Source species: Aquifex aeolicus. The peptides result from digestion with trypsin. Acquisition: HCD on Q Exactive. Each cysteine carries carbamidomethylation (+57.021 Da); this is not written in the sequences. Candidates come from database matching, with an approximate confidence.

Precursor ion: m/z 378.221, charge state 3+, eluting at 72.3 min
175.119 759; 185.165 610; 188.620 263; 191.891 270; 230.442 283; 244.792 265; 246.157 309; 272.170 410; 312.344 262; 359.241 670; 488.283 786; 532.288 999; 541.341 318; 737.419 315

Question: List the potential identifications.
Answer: FREVLEIAR (prob. 0.99)

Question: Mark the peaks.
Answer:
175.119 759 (y1); 185.165 610 (none); 188.620 263 (none); 191.891 270 (none); 230.442 283 (none); 244.792 265 (none); 246.157 309 (y2); 272.170 410 (none); 312.344 262 (none); 359.241 670 (y3); 488.283 786 (y4); 532.288 999 (b4); 541.341 318 (none); 737.419 315 (none)

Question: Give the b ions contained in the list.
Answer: b4.

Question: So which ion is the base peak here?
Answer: The signal at m/z 532.288 corresponds to b4, namely the first 4 residues (FREV), charge 1+.

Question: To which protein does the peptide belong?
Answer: Transcriptional regulator (NtrC family) (ntrC3, O66596), residues 145 to 153.